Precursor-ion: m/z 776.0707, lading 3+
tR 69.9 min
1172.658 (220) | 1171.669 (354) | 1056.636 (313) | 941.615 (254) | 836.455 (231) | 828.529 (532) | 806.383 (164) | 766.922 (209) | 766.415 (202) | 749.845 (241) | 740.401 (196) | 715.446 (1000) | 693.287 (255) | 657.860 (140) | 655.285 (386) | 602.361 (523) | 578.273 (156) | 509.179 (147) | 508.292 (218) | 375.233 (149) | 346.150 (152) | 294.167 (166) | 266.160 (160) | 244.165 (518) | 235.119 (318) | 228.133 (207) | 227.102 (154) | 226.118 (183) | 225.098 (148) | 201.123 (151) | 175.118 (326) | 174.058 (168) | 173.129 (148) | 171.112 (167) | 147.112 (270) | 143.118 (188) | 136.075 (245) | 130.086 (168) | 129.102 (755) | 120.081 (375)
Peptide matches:
* (+42.01)-MESHKPSTSKDDLILNIISR (confidence 99%)
Modified residues: acetylation on the N-terminus | Elemental formula: C99H168N28O34S | Calculated mass: 2325.1998 Da | Mass error: -4.1 ppm | Intensity explained: 53% | Backbone bonds with an ion: 10 of 19 | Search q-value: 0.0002 | Protein: Transmembrane protein 126A (Tmem126a, Q9D8Y1) | Position in protein: 1-20 | Species: Mus musculus | Neutral mass: 2325.190 Da | Order taken from the database: E2-K5, P6-K10, N16-I17, I18-S19
Peak annotations:
int IS-28: 173.13
b1: 174.06
y1: 175.12
int IS: 201.12
int SH: 225.10
int LN: 228.13
int HK: 266.16
y3: 375.23
b4-18: 509.18
b10(2+): 578.27
y5: 602.36
b5: 655.29
y6: 715.45
b13(2+): 749.85
b14(2+): 806.38
y7: 828.53
y15(2+): 836.46
y8: 941.62
y9: 1056.64
y10: 1171.67

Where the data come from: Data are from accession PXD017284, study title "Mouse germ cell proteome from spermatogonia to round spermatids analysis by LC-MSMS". The sample analysed here came from Mus musculus. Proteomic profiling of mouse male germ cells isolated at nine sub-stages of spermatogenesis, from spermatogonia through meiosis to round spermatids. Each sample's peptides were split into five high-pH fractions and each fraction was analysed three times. Recorded for this sample: material: male germ cells; fraction: fraction 4. Digest: trypsin. Instrument: Q Exactive HF (fragmentation by HCD).